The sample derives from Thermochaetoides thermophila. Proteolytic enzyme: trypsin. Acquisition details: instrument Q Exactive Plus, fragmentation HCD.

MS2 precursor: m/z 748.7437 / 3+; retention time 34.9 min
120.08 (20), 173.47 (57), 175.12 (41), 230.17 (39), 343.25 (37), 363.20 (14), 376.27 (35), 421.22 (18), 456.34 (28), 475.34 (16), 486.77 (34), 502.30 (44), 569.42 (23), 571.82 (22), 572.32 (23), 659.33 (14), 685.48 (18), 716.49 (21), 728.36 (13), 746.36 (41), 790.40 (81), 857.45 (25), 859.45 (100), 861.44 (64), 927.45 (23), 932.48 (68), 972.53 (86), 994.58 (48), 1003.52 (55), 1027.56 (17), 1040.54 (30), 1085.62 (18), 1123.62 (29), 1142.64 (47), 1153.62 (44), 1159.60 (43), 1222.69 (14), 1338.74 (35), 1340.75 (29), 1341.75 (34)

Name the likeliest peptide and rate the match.
(+229.16)-GWGESIIIGVAAAGQEISTR (0.99)

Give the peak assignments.
175.12 -> y1, 230.17 -> tag ion, 363.20 -> y3, 502.30 -> a3, 659.33 -> b4, 728.36 -> b5-H2O, 746.36 -> b5, 790.40 -> y7, 859.45 -> b6, 861.44 -> y8, 932.48 -> y9, 972.53 -> b7, 1003.52 -> y10, 1085.62 -> b8, 1142.64 -> b9, 1159.60 -> y12

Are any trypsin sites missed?
No missed sites.

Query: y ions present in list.
y1, y3, y7, y8, y9, y10 and y12.